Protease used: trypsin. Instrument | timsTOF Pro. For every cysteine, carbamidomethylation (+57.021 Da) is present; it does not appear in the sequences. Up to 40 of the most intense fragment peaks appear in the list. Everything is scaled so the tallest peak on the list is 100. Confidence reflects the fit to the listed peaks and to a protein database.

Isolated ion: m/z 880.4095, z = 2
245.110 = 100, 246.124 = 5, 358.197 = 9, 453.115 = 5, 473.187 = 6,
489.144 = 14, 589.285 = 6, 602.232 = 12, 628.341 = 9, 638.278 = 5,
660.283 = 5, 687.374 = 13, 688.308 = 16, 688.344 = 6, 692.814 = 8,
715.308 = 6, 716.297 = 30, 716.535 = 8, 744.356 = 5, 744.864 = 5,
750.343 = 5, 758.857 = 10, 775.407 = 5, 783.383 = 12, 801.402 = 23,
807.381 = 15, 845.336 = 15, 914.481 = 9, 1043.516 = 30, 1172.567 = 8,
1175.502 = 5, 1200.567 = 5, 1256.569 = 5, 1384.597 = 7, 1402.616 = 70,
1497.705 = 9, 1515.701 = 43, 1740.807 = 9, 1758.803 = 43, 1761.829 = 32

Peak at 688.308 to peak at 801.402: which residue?
Difference 113.094, in line with leucine or isoleucine (L/I) (residue mass 113.084).

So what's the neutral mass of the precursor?
Subtract 1.00728 from the m/z and multiply the result by 2: 1758.804 Da.

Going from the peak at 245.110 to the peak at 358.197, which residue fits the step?
The peaks are 113.087 apart, matching leucine or isoleucine (L/I) with residue mass 113.084.

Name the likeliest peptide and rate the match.
EVSKDELLEEDDLPE
Confidence: 0.99
Other possibilities: none

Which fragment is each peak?
y2 = 245.11, y3 = 358.20, internal EDDL = 473.19, internal EEDD = 489.14, b6 = 688.31, b12-H2O++ = 692.81, b7-H2O = 783.38, b7 = 801.40, y14-NH3++ = 807.38, b8 = 914.48, b9 = 1043.52, b10 = 1172.57, b12-H2O = 1384.60, b12 = 1402.62, b13-H2O = 1497.71, b13 = 1515.70

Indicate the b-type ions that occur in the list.
b6, b7, b8, b9, b10, b12 and b13.

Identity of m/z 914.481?
mz=914.481; ion=b8; description=the first 8 residues (EVSKDELL), charge 1+

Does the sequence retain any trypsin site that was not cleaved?
The number of missed sites is 1: after K4.

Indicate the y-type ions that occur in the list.
y2 and y3.